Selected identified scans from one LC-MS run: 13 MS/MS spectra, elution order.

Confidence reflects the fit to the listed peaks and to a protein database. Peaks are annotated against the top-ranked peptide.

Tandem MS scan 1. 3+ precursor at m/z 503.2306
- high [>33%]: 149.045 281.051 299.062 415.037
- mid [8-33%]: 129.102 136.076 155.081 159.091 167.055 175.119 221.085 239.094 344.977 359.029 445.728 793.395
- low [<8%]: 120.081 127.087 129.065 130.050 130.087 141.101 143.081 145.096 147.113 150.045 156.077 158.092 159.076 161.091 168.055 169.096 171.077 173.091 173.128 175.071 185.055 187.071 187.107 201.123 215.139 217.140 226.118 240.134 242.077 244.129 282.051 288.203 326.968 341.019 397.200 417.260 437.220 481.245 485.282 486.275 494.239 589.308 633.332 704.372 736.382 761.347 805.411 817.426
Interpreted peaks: y1 175.119; W immonium 159.091; a2 175.071; y6 633.332; y8 805.411; y7 704.372; b3-18 242.077; b2-18 185.055; y1-17 158.092
Possible identities:
#1 DSGEWQTAGADSKR: good, 90%
Modifications: none
Matched intensity: 8%
Protein match: Ntf2 and rrm domain containing protein (SEUCBS140593_000300, A0ABP0ANN9)
Residues: 355-368
Stretches of unproven order: D1-Q6, G9-K13

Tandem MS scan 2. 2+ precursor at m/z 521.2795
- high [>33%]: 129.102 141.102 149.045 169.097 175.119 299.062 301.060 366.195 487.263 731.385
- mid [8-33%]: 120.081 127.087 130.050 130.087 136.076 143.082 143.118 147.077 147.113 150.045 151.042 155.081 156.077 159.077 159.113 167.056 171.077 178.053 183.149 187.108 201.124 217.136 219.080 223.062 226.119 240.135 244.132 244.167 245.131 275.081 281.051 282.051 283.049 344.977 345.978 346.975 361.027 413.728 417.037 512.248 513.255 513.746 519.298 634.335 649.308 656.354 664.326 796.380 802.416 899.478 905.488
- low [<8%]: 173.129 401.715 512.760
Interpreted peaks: y6 731.385; y4 487.263; y1 175.119; y6^2+ 366.195; F immonium 120.081; b3 240.135; y7 802.416; y8 899.478; b2 143.082; y5 634.335; y7^2+ 401.715; prec-17^2+ 512.760
Possible identities:
#1 AAPAPFPQSR: firm, 99%
Modifications: none
Matched intensity: 26%
Stretches of unproven order: P7-S9

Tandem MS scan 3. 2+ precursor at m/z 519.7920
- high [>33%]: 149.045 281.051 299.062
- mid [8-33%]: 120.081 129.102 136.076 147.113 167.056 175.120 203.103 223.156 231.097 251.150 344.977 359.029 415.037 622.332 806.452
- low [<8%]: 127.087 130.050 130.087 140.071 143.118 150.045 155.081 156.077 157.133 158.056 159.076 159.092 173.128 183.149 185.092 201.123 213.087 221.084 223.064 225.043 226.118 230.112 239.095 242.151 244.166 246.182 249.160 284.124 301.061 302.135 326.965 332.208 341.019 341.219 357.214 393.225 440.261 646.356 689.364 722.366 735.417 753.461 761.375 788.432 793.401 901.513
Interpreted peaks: y1-18 129.102; y1 147.113; a2 223.156; b2 251.150; y1-17 130.087; y7 788.432; b7 793.401; W immonium 159.092; b6 722.366; y2 246.182; b3-18 332.208; y8 901.513; y6 689.364
Possible identities:
#1 HLVWDAAVK: good, 90%
Modifications: none
Matched intensity: 13%
Protein match: Cytochrome b subunit of succinate dehydrogenase, Sdh3p (SDH3, A0ABP0CGX9)
Residues: 161-169
Stretches of unproven order: W4-A6

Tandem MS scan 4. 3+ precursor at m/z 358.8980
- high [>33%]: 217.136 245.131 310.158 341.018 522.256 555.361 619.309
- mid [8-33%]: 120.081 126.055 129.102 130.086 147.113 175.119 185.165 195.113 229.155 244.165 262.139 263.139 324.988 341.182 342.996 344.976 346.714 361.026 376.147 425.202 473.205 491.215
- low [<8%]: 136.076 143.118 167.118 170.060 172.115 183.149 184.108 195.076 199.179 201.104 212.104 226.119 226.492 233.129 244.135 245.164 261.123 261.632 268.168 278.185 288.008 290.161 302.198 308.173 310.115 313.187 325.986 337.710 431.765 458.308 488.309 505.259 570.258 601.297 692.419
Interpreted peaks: y5 555.361; y1 175.119; a2 185.165; y6^2+ 346.714; y4 458.308; y8^2+ 431.765; y6 692.419; y9^2+ 488.309; y5^2+ 278.185
Possible identities:
#1 VLGIHPGLLR: good, 90%
Modifications: none
Matched intensity: 10%
Stretches of unproven order: G3-I4, G7-L9

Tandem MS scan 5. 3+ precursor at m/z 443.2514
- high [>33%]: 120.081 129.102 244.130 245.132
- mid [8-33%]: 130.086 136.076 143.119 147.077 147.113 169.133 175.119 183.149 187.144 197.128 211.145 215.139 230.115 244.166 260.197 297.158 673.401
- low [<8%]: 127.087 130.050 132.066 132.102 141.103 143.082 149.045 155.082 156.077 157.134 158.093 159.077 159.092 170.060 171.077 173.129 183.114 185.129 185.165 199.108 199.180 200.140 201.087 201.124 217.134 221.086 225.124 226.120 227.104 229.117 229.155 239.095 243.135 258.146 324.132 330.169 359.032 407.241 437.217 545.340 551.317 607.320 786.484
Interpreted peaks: y1-18 129.102; Y immonium 136.076; y1 147.113; y1-17 130.086; y4 551.317; b4 437.217; b3 324.132; b6 607.320; y2-17 258.146
Possible identities:
#1 DHALVAAVYLQK: good, 90%
Modifications: none
Matched intensity: 16%
Stretches of unproven order: D1-A3, V5-A6, A7-V8, Y9-Q11

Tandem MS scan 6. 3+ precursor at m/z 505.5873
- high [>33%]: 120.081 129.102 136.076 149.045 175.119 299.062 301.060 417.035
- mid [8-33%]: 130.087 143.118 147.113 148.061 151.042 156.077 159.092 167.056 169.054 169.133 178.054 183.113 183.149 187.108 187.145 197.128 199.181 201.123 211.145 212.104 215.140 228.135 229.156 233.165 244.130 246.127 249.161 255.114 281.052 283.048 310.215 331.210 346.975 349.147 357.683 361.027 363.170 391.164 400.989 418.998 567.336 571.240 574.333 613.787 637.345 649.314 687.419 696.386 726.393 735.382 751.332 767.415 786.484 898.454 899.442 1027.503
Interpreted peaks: y1 175.119; y7 767.415; b2-18 197.128; y8 898.454; a2 187.145; y9 1027.503; b2 215.140; y3 331.210; y6 696.386; y5 567.336
Possible identities:
#1 ITC(cam)LEMAEHVGVR: good, 90%
Modifications: carbamidomethylation on C3
Matched intensity: 13%
Stretches of unproven order: I1-T2, C3-L4, H9-V10, G11-V12

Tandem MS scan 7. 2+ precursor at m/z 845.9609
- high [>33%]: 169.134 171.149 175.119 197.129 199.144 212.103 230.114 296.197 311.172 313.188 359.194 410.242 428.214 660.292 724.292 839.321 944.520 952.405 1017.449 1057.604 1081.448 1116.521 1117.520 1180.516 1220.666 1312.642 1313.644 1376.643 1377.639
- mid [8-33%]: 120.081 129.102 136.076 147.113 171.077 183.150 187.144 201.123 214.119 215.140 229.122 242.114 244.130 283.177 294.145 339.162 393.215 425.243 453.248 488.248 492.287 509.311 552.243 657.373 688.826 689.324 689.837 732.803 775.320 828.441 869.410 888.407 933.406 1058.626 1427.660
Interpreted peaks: b2-18 197.129; y10 944.520; y11 1057.604; y12 1220.666; y1 175.119; Y immonium 136.076; y7 657.373; a2 187.144; b2 215.140; b6-18 453.248
Possible identities:
#1 TIAGGAYIVSTPAAAATR: good, 90%
Modifications: none
Matched intensity: 16%
Protein match: 60S ribosomal protein L43 (RPL43, A0ABP0BWW5)
Residues: 63-80
Stretches of unproven order: T1-I2, A3-A6, V9-T11, P12-T17
Probably mixed in: VVNPVVELDGDEM(ox)TR/2 at m/z 844.91, with b2 199.144; b3 313.188; b4 410.242; b5 509.311; y4 552.243; y6 724.292; y7 839.321; y8 952.405; y9 1081.448; y10 1180.516; y12 1376.643

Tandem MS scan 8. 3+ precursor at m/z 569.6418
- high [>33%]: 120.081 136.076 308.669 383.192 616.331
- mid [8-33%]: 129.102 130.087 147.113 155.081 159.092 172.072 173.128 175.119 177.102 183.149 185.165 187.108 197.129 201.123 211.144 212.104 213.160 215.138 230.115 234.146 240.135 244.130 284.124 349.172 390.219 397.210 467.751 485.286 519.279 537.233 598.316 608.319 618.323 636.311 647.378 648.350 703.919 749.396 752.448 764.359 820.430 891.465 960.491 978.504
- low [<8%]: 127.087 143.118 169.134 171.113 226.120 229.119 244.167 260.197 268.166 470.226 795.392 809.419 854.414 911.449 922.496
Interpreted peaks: y6 616.331; y6^2+ 308.669; PGID internal 383.192; y1-18 129.102; y2 234.146; y1 147.113; b6 636.311; b2 172.072; b10-18 960.491; b8 820.430; y5 519.279; b7 749.396; y3 349.172; b10 978.504; b9 891.465; AAS-18 internal 212.104; y6-18 598.316; y1-17 130.087; AAS internal 230.115; a6 608.319; PGIDS internal 470.226; LPG internal 268.166
Possible identities:
#1 GNEVHVLAASLPGIDSK: firm, 99%
Modifications: none
Matched intensity: 47%
Protein match: Beta subunit of fatty acid synthetase (FAS1_2, A0ABP0B1J6)
Residues: 116-132
Stretches of unproven order: G1-N2, E3-V6, G13-I14

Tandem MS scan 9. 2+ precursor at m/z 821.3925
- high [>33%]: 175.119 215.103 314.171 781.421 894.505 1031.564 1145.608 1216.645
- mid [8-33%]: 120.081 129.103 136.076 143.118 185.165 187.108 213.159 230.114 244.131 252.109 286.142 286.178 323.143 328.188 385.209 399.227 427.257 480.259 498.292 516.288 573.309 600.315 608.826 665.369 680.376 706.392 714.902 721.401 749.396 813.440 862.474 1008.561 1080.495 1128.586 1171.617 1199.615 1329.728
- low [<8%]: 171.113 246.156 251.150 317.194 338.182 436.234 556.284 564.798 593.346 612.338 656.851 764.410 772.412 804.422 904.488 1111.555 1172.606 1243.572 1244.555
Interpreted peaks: y1 175.119; b3 286.142; Y immonium 136.076; b4 399.227; y9 1080.495; a2 143.118; y2 338.182; b2 171.113; y10 1243.572
Possible identities:
#1 AVDLYGDNIEVDYR: good, 90%
Modifications: none
Matched intensity: 10%
Stretches of unproven order: A1-V2, G6-D12

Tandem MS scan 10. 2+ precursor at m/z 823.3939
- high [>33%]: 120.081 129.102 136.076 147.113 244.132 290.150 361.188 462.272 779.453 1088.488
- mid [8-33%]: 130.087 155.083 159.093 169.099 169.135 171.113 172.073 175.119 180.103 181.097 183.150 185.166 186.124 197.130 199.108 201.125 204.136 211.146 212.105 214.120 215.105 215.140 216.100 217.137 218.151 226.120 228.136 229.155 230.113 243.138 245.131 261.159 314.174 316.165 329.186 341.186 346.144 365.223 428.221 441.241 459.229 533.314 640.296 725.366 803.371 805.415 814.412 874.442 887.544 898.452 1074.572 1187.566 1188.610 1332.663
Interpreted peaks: y1-18 129.102; Y immonium 136.076; y10 1088.488; y1 147.113; b3 346.144; y11 1187.566; y6 640.296; y1-17 130.087; b2 215.105; y7 803.371; b4 459.229; y2 204.136; y2-18 186.124
Possible identities:
#1 VDMLVGDIYGTDYGK: firm, 99%
Modifications: none
Matched intensity: 26%
Stretches of unproven order: V1-D2, G6-I8, G10-Y13

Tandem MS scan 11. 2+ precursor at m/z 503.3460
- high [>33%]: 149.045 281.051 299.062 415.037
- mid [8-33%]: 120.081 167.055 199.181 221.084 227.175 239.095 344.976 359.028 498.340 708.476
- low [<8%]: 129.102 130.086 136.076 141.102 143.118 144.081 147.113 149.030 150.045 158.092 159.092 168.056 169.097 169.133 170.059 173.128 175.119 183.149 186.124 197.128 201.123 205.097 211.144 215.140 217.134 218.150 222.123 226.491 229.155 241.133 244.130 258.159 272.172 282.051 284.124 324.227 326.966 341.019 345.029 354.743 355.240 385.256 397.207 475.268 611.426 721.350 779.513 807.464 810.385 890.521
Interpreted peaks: y6 708.476; a2 199.181; b2 227.175; y4 498.340; y1 175.119; y7 779.513; y6^2+ 354.743; y5 611.426; y3 385.256; y2 272.172; y1-17 158.092
Possible identities:
#1 LLAPILIPR: good, 90%
Modifications: none
Matched intensity: 12%
Stretches of unproven order: none

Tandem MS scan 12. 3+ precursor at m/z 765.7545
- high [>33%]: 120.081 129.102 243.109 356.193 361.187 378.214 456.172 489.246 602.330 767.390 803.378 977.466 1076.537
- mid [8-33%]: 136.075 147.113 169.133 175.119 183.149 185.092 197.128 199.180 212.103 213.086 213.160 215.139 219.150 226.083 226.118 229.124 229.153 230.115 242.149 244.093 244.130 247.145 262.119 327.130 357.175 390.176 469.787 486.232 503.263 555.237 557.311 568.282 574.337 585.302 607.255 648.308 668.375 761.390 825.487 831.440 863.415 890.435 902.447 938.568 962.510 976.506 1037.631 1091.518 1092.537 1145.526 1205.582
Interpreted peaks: y7 803.378; y1-18 129.102; b9 825.487; b10 938.568; y5 607.255; b10^2+ 469.787; b11 1037.631; y1 147.113; b3 230.115; b3-18 212.103; y10 1145.526; y8 902.447
Possible identities:
#1 ASAGKPVTLLVLDQVPVSEDEK: good, 90%
Modifications: none
Matched intensity: 20%
Stretches of unproven order: A1-A3, G4-L9, D13-Q14, P16-V17, S18-E21

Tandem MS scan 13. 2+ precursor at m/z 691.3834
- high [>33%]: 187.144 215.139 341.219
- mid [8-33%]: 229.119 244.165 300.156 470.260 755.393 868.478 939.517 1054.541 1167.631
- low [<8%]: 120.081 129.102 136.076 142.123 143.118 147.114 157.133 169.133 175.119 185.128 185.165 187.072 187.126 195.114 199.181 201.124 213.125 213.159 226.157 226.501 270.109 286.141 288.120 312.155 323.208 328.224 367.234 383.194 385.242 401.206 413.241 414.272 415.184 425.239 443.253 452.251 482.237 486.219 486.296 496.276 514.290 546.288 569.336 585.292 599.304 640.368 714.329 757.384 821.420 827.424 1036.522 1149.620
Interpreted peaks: a2 187.144; y3 341.219; b2 215.139; y10 1054.541; y11 1167.631; y7 755.393; y2 244.165; y9 939.517; LDA internal 300.156; y8 868.478; y4 470.260; LD internal 229.119; y4-18 452.251; y6 640.368; y1 147.114; y3-18 323.208; DAID internal 415.184; b3 328.224; y1-18 129.102; b5-18 496.276; y5 569.336; b5 514.290; b4 443.253; LD-28 internal 201.124; AI-28 internal 157.133; y2-18 226.157; DA internal 187.072; DAV internal 286.141; b4-18 425.239; a5 486.296; LLDA internal 413.241; y11-18 1149.620; AI internal 185.128; y10-18 1036.522; PP internal 195.114
Possible identities:
#1 TLLDAIDAVEPPK: firm, 99%
Modifications: none
Matched intensity: 87%
Stretches of unproven order: T1-L2

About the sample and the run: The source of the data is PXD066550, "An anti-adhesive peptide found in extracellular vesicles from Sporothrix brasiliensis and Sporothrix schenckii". This one is from Sporothrix sp. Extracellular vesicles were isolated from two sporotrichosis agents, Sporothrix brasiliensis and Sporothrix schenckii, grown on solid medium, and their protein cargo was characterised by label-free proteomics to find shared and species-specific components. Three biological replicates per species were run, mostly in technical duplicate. Digestion enzyme: trypsin. The instrument in this experiment was Orbitrap Exploris 480; ions were fragmented by HCD.